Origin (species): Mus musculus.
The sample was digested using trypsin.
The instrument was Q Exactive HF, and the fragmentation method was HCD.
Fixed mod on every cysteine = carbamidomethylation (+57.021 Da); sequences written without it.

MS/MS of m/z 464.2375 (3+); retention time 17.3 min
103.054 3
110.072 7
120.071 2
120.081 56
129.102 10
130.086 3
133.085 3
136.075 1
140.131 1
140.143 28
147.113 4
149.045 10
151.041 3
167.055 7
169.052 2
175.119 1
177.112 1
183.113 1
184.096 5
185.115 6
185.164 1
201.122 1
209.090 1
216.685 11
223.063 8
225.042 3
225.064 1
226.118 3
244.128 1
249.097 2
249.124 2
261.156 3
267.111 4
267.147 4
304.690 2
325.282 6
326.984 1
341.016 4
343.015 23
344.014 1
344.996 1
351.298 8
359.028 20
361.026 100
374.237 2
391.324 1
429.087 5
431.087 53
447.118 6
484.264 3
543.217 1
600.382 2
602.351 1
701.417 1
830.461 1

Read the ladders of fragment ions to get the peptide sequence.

Precursor (3+) at m/z 464.2375: neutral mass 1389.691 Da.

y ladder from the C-terminus, baseline water + proton = 19.018:
y1 147.113: +128.095 = K
y2 261.156: +114.043 = N
y3 374.237: +113.081 = L/I
y(n) 602.351: +228.114 = a gap, perhaps D + L/I, or E + V
y(n) 701.417: +99.066 = V
y(n) 830.461: +129.044 = E
Step from the last y ion to MH+: 560.24 = residues not identified by this step

These singly charged ions give only part of the sequence: [560.24]EV[228.114]LNK. Any L could be I.

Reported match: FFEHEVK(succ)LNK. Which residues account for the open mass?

Gap 560.24 -> FFEH (560.238)
Gap 228.114 -> K(succ) (228.111)
Peptide mass: 1389.693 Da (calculated).

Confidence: firm
Peak annotations:
ion	m/z
y1+	147.11
y2+	261.16
y3+	374.24
y4+	602.35
y5+	701.42
y6+	830.46
y7++	484.26
y1-H2O+	129.10
y1-NH3+	130.09
y2-NH3+	244.13
a2+	267.15
immonium H	110.07
immonium F	120.08